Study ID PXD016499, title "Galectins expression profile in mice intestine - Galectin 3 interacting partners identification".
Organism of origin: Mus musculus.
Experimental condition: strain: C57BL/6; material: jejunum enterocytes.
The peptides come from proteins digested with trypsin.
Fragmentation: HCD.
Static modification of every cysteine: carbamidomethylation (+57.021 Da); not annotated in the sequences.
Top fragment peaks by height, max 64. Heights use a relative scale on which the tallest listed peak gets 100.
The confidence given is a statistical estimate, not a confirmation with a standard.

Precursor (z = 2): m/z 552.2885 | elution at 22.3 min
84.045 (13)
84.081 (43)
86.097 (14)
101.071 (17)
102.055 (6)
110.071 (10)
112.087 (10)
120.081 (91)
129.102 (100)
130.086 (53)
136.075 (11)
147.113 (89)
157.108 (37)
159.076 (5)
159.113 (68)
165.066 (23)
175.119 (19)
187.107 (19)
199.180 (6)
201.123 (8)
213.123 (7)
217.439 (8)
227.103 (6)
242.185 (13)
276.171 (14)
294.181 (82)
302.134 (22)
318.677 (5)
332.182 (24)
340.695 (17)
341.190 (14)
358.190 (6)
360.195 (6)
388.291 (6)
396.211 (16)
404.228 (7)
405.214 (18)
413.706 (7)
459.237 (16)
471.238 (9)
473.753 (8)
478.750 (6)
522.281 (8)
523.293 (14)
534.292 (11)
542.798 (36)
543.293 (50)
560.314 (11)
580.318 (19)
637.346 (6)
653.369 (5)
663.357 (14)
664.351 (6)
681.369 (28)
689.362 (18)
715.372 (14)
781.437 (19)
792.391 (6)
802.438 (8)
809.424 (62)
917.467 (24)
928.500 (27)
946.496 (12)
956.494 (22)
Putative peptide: SVDLEEQKR
P(correct): 99%
Monoisotopic mass: 1102.5619 Da; Share of listed intensity explained: 25%; Cleavages seen: 5 of 8; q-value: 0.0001; Species: Mus musculus; Neutral mass: 1102.562 Da; Residues whose order the peaks leave open: S1-V2, E6-K8
Fragment matches: y1 = 175.119 | y4 = 560.314 | y5 = 689.362 | y6 = 802.438 | y7 = 917.467 | y7^2 = 459.237 | b2 = 187.107 | b3 = 302.134 | y1-H2O = 157.108 | a2 = 159.113 | imm(E-H2O) = 84.045 | imm(K-NH3) = 84.081 | imm(L/I) = 86.097 | imm(Q) = 101.071 | imm(E) = 102.055 | imm(R-NH3) = 112.087
Apparently also in the isolation window: RPPTAGTQFK [z=2] - y1 = 147.113 | y2 = 294.181 | b6 = 580.318 | b7 = 681.369 | b8 = 809.424 | y9 = 946.496 | b9 = 956.494